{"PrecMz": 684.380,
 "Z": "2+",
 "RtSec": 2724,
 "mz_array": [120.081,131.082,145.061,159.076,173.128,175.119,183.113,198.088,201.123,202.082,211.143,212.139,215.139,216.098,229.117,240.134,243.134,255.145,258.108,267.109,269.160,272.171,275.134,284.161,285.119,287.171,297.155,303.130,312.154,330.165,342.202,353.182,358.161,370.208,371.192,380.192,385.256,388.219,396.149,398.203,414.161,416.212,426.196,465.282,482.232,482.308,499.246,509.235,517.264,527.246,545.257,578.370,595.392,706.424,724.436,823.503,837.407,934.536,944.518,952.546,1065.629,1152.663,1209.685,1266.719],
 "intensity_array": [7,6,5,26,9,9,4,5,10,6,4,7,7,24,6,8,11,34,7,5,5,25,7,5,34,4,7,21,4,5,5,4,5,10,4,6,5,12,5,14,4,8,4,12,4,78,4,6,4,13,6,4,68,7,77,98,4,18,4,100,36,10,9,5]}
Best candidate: TGGSLEVELPLPR (99%)
Monoisotopic mass: 1366.7456 Da | Matched intensity: 88% | Bonds covered: 11 of 12 | Neutral mass: 1366.745 Da | Order not fixed by the main ion series: T1-G2
What each peak is: 952.546 y8; 823.503 y7; 482.308 y4; 724.436 y6; 595.392 y5; 1065.629 y9; 285.119 b4-H2O; 255.145 y2-NH3; 159.076 b2; 272.171 y2; 216.098 b3; 303.130 b4; 934.536 y8-H2O; 398.203 b5-H2O; 527.246 b6-H2O; 465.282 y4-NH3; 388.219 a5; 243.134 internal-LE; 1152.663 y10; 201.123 internal-SL; 175.119 y1; 1209.685 y11; 173.128 internal-SL-CO; 416.212 b5; 706.424 y6-H2O; 275.134 a4; 215.139 internal-LE-CO; 202.082 internal-GGS; 545.257 b6; 131.082 a2; 229.117 internal-EV; 198.088 b3-H2O; 385.256 y3; 358.161 internal-EVE; 145.061 internal-GS; 342.202 internal-LEV; 330.165 internal-SLE; 578.370 y5-NH3; 211.143 internal-LP; 183.113 internal-SL-H2O; 312.154 internal-SLE-H2O; 517.264 a6

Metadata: The sample: run type: standard. Method used for fragmentation: HCD. No biological sample was used; the peptides were synthesised.